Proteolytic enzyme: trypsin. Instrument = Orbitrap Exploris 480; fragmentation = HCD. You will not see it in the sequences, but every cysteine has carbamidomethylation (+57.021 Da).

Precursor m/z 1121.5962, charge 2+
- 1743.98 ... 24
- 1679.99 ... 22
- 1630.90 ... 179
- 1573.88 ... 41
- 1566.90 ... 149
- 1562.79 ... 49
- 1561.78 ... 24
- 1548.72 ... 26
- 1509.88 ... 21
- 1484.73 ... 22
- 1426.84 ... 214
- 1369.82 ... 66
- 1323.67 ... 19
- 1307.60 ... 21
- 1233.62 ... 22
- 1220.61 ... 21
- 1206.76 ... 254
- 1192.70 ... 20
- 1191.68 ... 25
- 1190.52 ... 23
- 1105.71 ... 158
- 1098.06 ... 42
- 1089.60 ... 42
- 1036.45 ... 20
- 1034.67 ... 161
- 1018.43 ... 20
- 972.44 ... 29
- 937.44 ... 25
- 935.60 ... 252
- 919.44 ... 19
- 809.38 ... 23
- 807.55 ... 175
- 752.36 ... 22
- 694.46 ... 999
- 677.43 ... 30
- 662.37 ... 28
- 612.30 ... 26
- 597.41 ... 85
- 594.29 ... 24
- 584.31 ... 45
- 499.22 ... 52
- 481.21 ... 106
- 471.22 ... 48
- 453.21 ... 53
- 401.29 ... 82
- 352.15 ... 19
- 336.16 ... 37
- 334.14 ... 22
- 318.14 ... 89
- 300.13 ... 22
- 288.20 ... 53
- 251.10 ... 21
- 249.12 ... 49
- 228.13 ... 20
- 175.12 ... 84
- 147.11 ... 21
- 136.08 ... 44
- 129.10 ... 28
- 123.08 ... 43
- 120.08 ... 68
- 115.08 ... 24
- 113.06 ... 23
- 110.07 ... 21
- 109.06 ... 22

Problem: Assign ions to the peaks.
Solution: {"120.08": "Imm-F", "136.08": "Imm-Y", "175.12": "y1", "228.13": "int VQ", "249.12": "b2", "251.10": "int SY", "288.20": "y2", "318.14": "b3-H2O", "334.14": "int TSY-H2O", "336.16": "b3", "352.15": "int TSY", "401.29": "y3", "471.22": "a4", "481.21": "b4-H2O", "499.22": "b4", "584.31": "a5", "594.29": "b5-H2O", "597.41": "y5", "612.30": "b5", "677.43": "y6-NH3", "694.46": "y6", "752.36": "b7-CH4SO", "807.55": "y7", "809.38": "b8-CH4SO", "935.60": "y8", "972.44": "b9-CH4SO", "1018.43": "b9-H2O", "1034.67": "y9", "1036.45": "b9", "1089.60": "precursor-CH4SO²⁺", "1105.71": "y10", "1190.52": "b11-H2O", "1206.76": "y11", "1307.60": "b12", "1369.82": "y12", "1426.84": "y13", "1484.73": "b14-CH4SO", "1509.88": "y14-CH4SO", "1566.90": "y15-CH4SO", "1573.88": "y14", "1630.90": "y15", "1679.99": "y16-CH4SO", "1743.98": "y16"}

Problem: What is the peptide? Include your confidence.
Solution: FTSYIGM(ox)GYTAVQLPPVILR, probability 0.99

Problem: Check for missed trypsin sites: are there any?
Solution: None.

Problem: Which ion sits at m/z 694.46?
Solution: It is y6 at m/z 694.46: the last 6 residues (PPVILR), charge 1+.

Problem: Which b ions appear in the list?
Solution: b2, b3, b4, b5, b9 and b12.

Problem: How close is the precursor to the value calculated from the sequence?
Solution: The mass error is -4.0 ppm, as the calculated m/z is 1121.6007.